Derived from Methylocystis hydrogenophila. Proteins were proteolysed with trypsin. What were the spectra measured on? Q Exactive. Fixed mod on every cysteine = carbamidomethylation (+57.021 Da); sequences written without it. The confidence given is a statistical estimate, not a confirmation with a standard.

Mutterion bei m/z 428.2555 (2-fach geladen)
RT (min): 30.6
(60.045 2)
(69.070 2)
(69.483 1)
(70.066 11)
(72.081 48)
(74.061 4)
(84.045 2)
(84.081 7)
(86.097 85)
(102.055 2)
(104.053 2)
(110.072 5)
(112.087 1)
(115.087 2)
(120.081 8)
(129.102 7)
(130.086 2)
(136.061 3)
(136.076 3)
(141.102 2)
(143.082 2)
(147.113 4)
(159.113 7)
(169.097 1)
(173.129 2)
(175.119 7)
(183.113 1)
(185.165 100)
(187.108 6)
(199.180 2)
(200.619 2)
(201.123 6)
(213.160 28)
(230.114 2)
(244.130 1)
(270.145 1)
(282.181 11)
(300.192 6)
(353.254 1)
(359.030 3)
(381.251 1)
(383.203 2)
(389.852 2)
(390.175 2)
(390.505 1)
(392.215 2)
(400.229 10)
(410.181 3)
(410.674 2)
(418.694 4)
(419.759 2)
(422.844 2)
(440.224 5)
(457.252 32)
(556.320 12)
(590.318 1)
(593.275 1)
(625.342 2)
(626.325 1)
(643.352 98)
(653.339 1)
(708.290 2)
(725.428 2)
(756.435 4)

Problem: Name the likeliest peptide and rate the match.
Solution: VISVGPGAR (confidence 0.99)

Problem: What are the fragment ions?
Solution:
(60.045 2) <Imm-S>
(69.070 2) <unassigned>
(69.483 1) <unassigned>
(70.066 11) <Imm-P>
(72.081 48) <Imm-V>
(74.061 4) <unassigned>
(84.045 2) <unassigned>
(84.081 7) <unassigned>
(86.097 85) <Imm-L/I>
(102.055 2) <unassigned>
(104.053 2) <unassigned>
(110.072 5) <unassigned>
(112.087 1) <Imm-R-NH3>
(115.087 2) <unassigned>
(120.081 8) <unassigned>
(129.102 7) <unassigned>
(130.086 2) <unassigned>
(136.061 3) <unassigned>
(136.076 3) <unassigned>
(141.102 2) <unassigned>
(143.082 2) <unassigned>
(147.113 4) <unassigned>
(159.113 7) <internal-SV-CO>
(169.097 1) <internal-SV-H2O>
(173.129 2) <internal-IS-CO>
(175.119 7) <y1>
(183.113 1) <internal-IS-H2O>
(185.165 100) <a2>
(187.108 6) <internal-SV>
(199.180 2) <unassigned>
(200.619 2) <y4^2>
(201.123 6) <internal-IS>
(213.160 28) <b2>
(230.114 2) <unassigned>
(244.130 1) <internal-SVG>
(270.145 1) <unassigned>
(282.181 11) <b3-H2O>
(300.192 6) <b3>
(353.254 1) <unassigned>
(359.030 3) <unassigned>
(381.251 1) <b4-H2O>
(383.203 2) <y4-NH3>
(389.852 2) <unassigned>
(390.175 2) <unassigned>
(390.505 1) <unassigned>
(392.215 2) <unassigned>
(400.229 10) <y4>
(410.181 3) <unassigned>
(410.674 2) <unassigned>
(418.694 4) <unassigned>
(419.759 2) <unassigned>
(422.844 2) <unassigned>
(440.224 5) <y5-NH3>
(457.252 32) <y5>
(556.320 12) <y6>
(590.318 1) <unassigned>
(593.275 1) <unassigned>
(625.342 2) <y7-H2O>
(626.325 1) <y7-NH3>
(643.352 98) <y7>
(653.339 1) <unassigned>
(708.290 2) <unassigned>
(725.428 2) <unassigned>
(756.435 4) <y8>

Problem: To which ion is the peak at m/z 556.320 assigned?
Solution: For m/z 556.320, the assignment is y6: the last 6 residues (VGPGAR), charge 1+.

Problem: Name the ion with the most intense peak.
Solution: Identity of m/z 185.165: a2 - the first 2 residues (VI), charge 1+, minus CO.

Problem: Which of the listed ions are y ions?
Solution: y1, y4, y5, y6, y7 and y8.

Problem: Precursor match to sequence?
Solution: The theoretical value, m/z 428.2560, yields a relative error of -1.1 ppm.